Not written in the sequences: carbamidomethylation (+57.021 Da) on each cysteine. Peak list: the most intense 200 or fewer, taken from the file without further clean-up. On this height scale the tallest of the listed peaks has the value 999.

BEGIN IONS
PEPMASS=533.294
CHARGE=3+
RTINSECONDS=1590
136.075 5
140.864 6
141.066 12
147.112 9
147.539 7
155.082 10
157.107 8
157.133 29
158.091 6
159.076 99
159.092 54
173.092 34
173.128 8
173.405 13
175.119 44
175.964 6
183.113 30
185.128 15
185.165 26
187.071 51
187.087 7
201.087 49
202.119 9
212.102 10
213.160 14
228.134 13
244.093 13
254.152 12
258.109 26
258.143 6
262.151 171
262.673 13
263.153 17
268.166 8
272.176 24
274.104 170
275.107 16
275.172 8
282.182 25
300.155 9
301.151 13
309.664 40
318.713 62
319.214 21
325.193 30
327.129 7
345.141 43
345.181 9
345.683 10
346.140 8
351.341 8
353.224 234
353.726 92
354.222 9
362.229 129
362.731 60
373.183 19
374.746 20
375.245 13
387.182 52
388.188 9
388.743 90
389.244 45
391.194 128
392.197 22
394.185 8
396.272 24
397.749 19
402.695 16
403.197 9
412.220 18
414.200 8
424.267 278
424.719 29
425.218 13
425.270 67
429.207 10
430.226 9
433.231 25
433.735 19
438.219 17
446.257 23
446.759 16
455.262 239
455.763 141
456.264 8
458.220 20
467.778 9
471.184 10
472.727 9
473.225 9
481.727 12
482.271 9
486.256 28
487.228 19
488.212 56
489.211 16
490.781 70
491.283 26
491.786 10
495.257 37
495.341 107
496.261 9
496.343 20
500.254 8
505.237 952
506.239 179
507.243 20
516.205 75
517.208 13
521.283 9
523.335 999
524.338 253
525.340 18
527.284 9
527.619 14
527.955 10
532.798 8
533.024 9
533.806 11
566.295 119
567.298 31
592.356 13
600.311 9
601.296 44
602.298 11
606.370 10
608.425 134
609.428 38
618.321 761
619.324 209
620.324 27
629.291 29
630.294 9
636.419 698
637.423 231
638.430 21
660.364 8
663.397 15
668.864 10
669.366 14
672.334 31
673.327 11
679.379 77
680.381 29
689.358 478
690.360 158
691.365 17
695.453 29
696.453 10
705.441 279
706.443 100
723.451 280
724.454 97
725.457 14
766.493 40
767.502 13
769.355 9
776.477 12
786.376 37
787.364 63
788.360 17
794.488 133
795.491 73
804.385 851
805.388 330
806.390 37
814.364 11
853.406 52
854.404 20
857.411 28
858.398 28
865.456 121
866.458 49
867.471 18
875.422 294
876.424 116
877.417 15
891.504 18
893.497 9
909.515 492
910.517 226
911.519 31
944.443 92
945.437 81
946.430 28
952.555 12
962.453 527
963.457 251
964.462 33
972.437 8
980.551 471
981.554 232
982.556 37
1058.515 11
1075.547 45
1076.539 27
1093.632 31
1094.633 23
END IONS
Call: RPAVVISADALNESR (prob. 99%)
Chemical formula: C67H116N22O23
Share of listed intensity explained: 89%
Bonds covered: 11 of 14
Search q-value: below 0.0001
Measured neutral mass: 1596.860 Da
Order taken from the database: R1-V4
Matched peaks: 141.066 = internal-SA-H2O, 157.107 = y1-H2O, 157.133 = internal-AL-CO, 158.091 = y1-NH3, 159.076 = internal-SA, 175.119 = y1, 185.128 = internal-AL, 185.165 = internal-VI-CO, 187.071 = internal-AD, 213.160 = internal-VI, 228.134 = internal-LN, 244.093 = internal-NE, 258.109 = internal-ADA, 262.151 = y2, 263.153 = y2 13C, 268.166 = internal-PAV, 274.104 = internal-SAD, 275.107 = internal-SAD 13C, 300.155 = internal-DAL, 301.151 = y5-NH3²⁺, 309.664 = y5²⁺, 318.713 = b6²⁺, 319.214 = b6²⁺ 13C, 345.141 = internal-SADA, 345.181 = y6²⁺, 353.224 = b7-H2O²⁺, 353.726 = b7-H2O²⁺ 13C, 362.229 = b7²⁺, 362.731 = b7²⁺ 13C, 373.183 = y3-H2O, 388.743 = b8-H2O²⁺, 389.244 = b8-H2O²⁺ 13C, 391.194 = y3, 392.197 = y3 13C, 394.185 = y7-NH3²⁺, 396.272 = a4, 397.749 = b8²⁺, 402.695 = y7²⁺, 403.197 = y7²⁺ 13C, 414.200 = internal-DALN, 424.267 = b4, 425.270 = b4 13C, 429.207 = y8-H2O²⁺, 438.219 = y8²⁺, 446.257 = b9-H2O²⁺, 446.759 = b9-H2O²⁺ 13C, 455.262 = b9²⁺, 455.763 = b9²⁺ 13C, 456.264 = b9²⁺ 13C2, 472.727 = y9-H2O²⁺, 473.225 = y9-H2O²⁺ 13C, 481.727 = y9²⁺, 482.271 = b10-NH3²⁺, 487.228 = y4-H2O, 488.212 = y4-NH3, 489.211 = y4-NH3 13C, 490.781 = b10²⁺, 491.283 = b10²⁺ 13C, 491.786 = b10²⁺ 13C2, 495.341 = a5, 496.343 = a5 13C, 505.237 = y4, 506.239 = y4 13C, 507.243 = y4 13C2, 523.335 = b5, 524.338 = b5 13C, 525.340 = b5 13C2, 527.619 = prec-NH3³⁺, 527.955 = prec-NH3³⁺ 13C, 600.311 = y5-H2O, 601.296 = y5-NH3, 602.298 = y5-NH3 13C, 608.425 = a6, 609.428 = a6 13C, 618.321 = y5, 619.324 = y5 13C, 620.324 = y5 13C2, 636.419 = b6, 637.423 = b6 13C, 638.430 = b6 13C2, 668.864 = b13²⁺, 669.366 = b13²⁺ 13C, 672.334 = y6-NH3, 689.358 = y6, 690.360 = y6 13C, 691.365 = y6 13C2, 695.453 = a7, 696.453 = a7 13C, 705.441 = b7-H2O, 706.443 = b7-H2O 13C, 723.451 = b7, 724.454 = b7 13C, 725.457 = b7 13C2, 766.493 = a8, 767.502 = a8 13C, 776.477 = b8-H2O, 786.376 = y7-H2O, 787.364 = y7-NH3, 794.488 = b8, 795.491 = b8 13C, 804.385 = y7, 805.388 = y7 13C, 806.390 = y7 13C2, 857.411 = y8-H2O, 858.398 = y8-NH3, 875.422 = y8, 876.424 = y8 13C, 891.504 = b9-H2O, 909.515 = b9, 910.517 = b9 13C, 911.519 = b9 13C2, 944.443 = y9-H2O, 952.555 = a10, 962.453 = y9, 963.457 = y9 13C, 964.462 = y9 13C2, 980.551 = b10, 981.554 = b10 13C, 982.556 = b10 13C2, 1058.515 = y10-NH3, 1075.547 = y10, 1093.632 = b11, 1094.633 = b11 13C
Probable co-eluting peptide: AQWIAGYQK, 2+, precursor 532.78. Ions: 147.112 = y1, 275.172 = y2, 495.257 = y4, 566.295 = y5, 679.379 = y6, 865.456 = y7

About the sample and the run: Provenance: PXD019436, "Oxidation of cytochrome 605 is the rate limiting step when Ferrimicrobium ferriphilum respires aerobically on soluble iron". Sample origin: Ferrimicrobium acidiphilum DSM 19497. The sample: strain: DSM 19497; material: cells. Proteolysis: trypsin. Instrument: Orbitrap Fusion; fragmentation: HCD.